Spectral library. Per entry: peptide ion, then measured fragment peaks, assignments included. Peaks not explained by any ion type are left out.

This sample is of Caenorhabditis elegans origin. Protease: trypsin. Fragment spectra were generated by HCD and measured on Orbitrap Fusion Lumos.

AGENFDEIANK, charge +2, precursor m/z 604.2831
129.066 (180) b2
129.102 (260) y1-H2O
147.113 (212) y1
159.077 (139) int. GE-CO
187.072 (238) int. GE
226.084 (123) int. EN-H2O
244.094 (119) int. EN
244.131 (153) y2-NH3
245.078 (119) int. DE
258.110 (196) b3
261.157 (497) y2
301.116 (115) int. GEN
332.194 (769) y3
355.126 (160) b4-NH3
358.162 (158) int. DEI
392.146 (112) int. FDE
445.279 (348) y4
502.198 (102) b5-NH3
506.191 (124) int. ENFD
574.321 (308) y5
617.226 (150) b6-NH3
689.349 (999) y6
836.420 (647) y7
933.437 (191) y8-NH3
950.461 (631) y8
1136.534 (111) y10
Certainty: near certain, 99%

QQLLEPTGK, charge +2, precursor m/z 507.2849
129.103 (151) y1-H2O
130.087 (65) y1-NH3
147.113 (222) y1
204.136 (240) y2
239.115 (125) b2-H2O
240.099 (294) b2-NH3
257.127 (92) b2
305.182 (91) y3
353.184 (357) b3-NH3
384.225 (107) y4-H2O
402.237 (999) y4
465.290 (97) b4-H2O
498.282 (763) p-H2O(2+)
513.273 (235) y5-H2O
531.280 (416) y5
594.330 (290) b5-H2O
644.368 (368) y6
757.451 (345) y7
Certainty: near certain, 99%